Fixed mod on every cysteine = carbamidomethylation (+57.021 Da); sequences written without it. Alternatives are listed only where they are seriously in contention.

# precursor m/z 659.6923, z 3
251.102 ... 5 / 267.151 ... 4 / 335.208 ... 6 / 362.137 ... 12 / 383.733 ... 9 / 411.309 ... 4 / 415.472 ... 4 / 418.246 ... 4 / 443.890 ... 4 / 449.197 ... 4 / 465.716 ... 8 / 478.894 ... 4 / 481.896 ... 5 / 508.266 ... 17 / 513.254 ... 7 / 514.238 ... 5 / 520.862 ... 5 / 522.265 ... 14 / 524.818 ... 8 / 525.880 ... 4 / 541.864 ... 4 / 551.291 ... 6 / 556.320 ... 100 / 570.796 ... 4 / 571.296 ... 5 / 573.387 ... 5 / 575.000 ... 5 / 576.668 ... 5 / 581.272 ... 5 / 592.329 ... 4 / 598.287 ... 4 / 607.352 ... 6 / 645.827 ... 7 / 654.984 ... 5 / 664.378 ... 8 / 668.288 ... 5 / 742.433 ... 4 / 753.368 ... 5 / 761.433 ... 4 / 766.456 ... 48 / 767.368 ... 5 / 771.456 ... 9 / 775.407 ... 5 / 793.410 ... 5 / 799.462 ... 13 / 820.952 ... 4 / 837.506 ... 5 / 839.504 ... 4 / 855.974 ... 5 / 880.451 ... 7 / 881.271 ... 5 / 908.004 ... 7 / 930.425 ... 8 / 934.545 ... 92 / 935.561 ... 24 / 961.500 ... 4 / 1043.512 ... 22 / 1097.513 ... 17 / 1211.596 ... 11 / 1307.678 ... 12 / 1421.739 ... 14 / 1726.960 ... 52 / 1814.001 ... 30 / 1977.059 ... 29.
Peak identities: 251.10 -> b2; 335.21 -> y6(2+); 362.14 -> b3-18; 383.73 -> y7(2+); 465.72 -> b9(2+); 513.25 -> b10-18(2+); 522.27 -> b10(2+); 556.32 -> y5; 570.80 -> b11(2+); 571.30 -> b11(2+) iso1; 645.83 -> b13-18(2+); 742.43 -> y14(2+); 766.46 -> y7; 799.46 -> y16(2+); 837.51 -> y8; 930.43 -> b9; 934.55 -> y9; 1043.51 -> b10; 1211.60 -> b12; 1421.74 -> b14; 1726.96 -> y17; 1814.00 -> y18; 1977.06 -> precursor
Possible sequences: {"YSEGGSIHVLPAPIPNAVR": "very high"}
Chemical formula: C89H141N25O26
Monoisotopic mass: 1976.0480 Da
Bonds covered: 10 of 18
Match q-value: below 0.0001
Source protein: D-alanine--D-alanine ligase (ddl, Q9A5A9)
Residues: 224-242
Protein's organism: Caulobacter vibrioides
Order not shown by the fragments: S6-V9, P15-R19

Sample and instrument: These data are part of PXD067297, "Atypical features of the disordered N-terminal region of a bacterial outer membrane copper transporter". The biological source of the sample is Caulobacter vibrioides NA1000. The sample: strain: NA1000; medium: PYE. Enzyme: trypsin. Acquired on timsTOF Pro.